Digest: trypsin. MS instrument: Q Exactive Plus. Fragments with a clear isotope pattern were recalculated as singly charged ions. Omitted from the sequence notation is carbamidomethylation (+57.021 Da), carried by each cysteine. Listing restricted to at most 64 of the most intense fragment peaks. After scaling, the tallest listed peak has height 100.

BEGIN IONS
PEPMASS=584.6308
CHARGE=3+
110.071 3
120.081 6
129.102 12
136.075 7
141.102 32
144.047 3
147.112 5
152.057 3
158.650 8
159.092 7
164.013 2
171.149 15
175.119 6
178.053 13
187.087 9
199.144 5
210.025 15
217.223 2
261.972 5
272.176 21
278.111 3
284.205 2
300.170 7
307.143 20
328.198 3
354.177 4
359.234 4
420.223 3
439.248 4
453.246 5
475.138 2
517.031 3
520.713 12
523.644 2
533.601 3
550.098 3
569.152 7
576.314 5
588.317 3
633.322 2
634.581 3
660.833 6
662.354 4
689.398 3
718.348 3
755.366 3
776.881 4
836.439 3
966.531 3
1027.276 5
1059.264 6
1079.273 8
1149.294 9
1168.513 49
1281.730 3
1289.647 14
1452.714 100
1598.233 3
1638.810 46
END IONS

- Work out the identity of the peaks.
  147.112 y1, 307.143 y2, 420.223 y3, 662.354 y5, 1289.647 y10, 1452.714 y11, 1638.810 y12, 300.170 b2, 129.102 y1-H2O, 718.348 y11-NH3²⁺, 272.176 a2, 278.111 internal YN, 136.075 imm Y, 159.092 imm W

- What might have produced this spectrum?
  LWYNQEKQELICK 0.99

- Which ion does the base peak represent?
  The annotation at m/z 1452.714 is y11, which stands for the last 11 residues (YNQEKQELICK), charge 1+.

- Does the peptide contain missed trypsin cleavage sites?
  1 left uncut: after K7.

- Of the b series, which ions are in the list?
  b2.

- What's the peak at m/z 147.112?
  The peak at m/z 147.112 is assigned to y1, which represents the last residue (K), charge 1+.